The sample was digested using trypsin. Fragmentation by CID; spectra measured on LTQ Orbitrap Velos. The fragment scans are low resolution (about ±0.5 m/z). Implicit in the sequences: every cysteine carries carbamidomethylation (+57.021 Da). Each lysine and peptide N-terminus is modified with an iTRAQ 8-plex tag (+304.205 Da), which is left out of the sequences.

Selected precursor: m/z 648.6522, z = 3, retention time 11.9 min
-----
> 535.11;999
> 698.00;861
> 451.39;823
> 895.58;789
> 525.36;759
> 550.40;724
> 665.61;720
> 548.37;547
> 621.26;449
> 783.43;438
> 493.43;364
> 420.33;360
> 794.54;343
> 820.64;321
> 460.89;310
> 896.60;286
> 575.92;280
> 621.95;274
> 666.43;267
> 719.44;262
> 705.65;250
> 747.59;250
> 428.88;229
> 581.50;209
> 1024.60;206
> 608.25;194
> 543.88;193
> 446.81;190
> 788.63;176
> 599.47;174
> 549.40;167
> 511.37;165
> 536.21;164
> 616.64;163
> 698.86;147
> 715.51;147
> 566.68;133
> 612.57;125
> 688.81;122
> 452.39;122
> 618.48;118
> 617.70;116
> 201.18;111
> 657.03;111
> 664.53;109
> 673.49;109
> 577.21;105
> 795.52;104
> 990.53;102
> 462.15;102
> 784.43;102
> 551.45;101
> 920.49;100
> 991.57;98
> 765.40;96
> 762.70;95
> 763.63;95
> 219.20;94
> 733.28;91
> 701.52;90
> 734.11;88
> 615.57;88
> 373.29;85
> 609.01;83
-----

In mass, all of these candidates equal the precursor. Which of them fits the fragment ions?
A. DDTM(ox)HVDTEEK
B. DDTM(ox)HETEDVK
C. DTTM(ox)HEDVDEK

Option B, DDTM(ox)HETEDVK.

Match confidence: very high, 99%
Fragment matches:
420.33 b1
451.39 y1
452.39 y1 iso1
460.89 b5²⁺
525.36 b6²⁺
550.40 y2
551.45 y2 iso1
575.92 b7²⁺
581.50 y7²⁺
665.61 y3
666.43 y3 iso1
688.81 b9-H2O²⁺
698.00 b9²⁺
705.65 y9²⁺
747.59 b10²⁺
765.40 b4-H2O
783.43 b4
784.43 b4 iso1
794.54 y4
795.52 y4 iso1
895.58 y5
896.60 y5 iso1
920.49 b5
1024.60 y6